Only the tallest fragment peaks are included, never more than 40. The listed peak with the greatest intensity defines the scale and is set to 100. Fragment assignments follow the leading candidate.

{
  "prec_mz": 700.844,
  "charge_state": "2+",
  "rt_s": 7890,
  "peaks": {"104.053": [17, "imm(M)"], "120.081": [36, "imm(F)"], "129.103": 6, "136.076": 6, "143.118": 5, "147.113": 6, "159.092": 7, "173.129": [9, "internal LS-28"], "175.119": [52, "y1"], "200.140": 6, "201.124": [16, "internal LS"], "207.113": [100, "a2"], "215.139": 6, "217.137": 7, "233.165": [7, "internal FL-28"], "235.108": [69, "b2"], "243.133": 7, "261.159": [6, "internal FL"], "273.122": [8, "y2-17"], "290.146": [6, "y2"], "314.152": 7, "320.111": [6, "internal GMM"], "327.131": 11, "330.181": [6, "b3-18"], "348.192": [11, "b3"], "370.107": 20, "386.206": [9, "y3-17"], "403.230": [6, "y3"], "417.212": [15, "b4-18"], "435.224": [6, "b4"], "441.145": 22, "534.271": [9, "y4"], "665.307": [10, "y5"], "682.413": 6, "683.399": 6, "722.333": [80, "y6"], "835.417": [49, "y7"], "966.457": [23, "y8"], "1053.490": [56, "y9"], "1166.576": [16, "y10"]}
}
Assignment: SFLSMIGMMLDR
Confidence: high, 99%
Modified residues: none; Formula: C60H101N15O17S3; Monoisotopic mass: 1399.6662 Da; Intensity explained: 83%; From protein: WD repeat domain 36 (Wdr36, Q3TAQ9); Taxon: Mus musculus; Precursor neutral mass: 1399.673 Da

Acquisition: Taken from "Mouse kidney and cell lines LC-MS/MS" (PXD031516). The sample was sourced from Mus musculus. Conditions of this sample: genotype: wild type. Enzyme used for proteolysis: trypsin. MS/MS fragmentation: HCD.